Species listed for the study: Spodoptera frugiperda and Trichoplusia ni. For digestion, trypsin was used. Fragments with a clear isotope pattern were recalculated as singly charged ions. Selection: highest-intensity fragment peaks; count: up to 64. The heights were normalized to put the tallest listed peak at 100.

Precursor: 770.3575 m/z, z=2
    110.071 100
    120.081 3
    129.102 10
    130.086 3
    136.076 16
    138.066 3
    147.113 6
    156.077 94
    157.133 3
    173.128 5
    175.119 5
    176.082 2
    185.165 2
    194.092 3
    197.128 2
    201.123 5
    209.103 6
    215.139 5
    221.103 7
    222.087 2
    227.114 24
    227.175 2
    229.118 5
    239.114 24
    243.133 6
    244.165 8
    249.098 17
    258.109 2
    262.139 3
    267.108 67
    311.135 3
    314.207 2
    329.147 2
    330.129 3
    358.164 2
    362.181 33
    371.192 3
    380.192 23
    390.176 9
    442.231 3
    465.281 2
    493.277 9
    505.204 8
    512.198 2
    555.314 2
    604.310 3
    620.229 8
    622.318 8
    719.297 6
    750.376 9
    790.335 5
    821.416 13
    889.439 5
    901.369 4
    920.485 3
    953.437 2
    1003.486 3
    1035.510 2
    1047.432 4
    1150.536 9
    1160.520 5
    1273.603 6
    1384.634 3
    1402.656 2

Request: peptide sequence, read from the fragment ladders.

The precursor at m/z 770.3575, charge 2+, has a neutral mass of 1538.700 Da.

Reading the y ions from the C-terminus, with water plus a proton (19.018) as the start:
y1 156.077: +137.059 = H
y2 227.114: +71.037 = A
y3 390.176: +163.062 = Y
y4 505.204: +115.028 = D
y5 620.229: +115.025 = D
y6 719.297: +99.068 = V
y7 790.335: +71.038 = A
y9 1047.432: +257.097 = a gap that may be A + W, or C(+57.02) + P, or E + Q (this step gives no order)
y10 1160.520: +113.088 = L/I
y11 1273.603: +113.083 = L/I
y12 1402.656: +129.053 = E
From the final y ion to the whole peptide (MH+): 137.05 = H

b series read N-terminus first; origin at a proton (1.007):
b2 267.108: +266.101 = a gap that may be E + H (this step gives no order)
b3 380.192: +113.084 = L/I
b4 493.277: +113.085 = L/I
b5 622.318: +129.041 = E
b6 750.376: +128.058 = Q
b7 821.416: +71.040 = A
b8 920.485: +99.069 = V
b9 1035.510: +115.025 = D
b10 1150.536: +115.026 = D
b12 1384.634: +234.098 = a gap that may be A + Y, or F + S, or H + P (this step gives no order)
Gap from the last b ion to MH+ - H2O: 137.06 = H

The matched peptide is HEILEQAVDDYAH, calculated mass 1538.700 Da. Note that the steps do not separate L from I.

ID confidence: very high, 99%
Assigned peaks: H immonium 110.071, Y immonium 136.076, y1-H2O 138.066, y1 156.077, y2-H2O 209.103, int. EI-CO 215.139, y2 227.114, int. IL 227.175, a2 239.114, int. EI 243.133, b2-H2O 249.098, int. EQ 258.109, b2 267.108, int. EQA-H2O 311.135, int. EQA 329.147, int. VDD 330.129, b3-H2O 362.181, int. LEQ 371.192, b3 380.192, y3 390.176, int. LEQA 442.231, a4 465.281, b4 493.277, y4 505.204, b5-H2O 604.310, y5 620.229, b5 622.318, y6 719.297, b6 750.376, y7 790.335, b7 821.416, y8-NH3 901.369, b8 920.485, b9 1035.510, y9 1047.432, b10 1150.536, y10 1160.520, y11 1273.603, b12 1384.634, y12 1402.656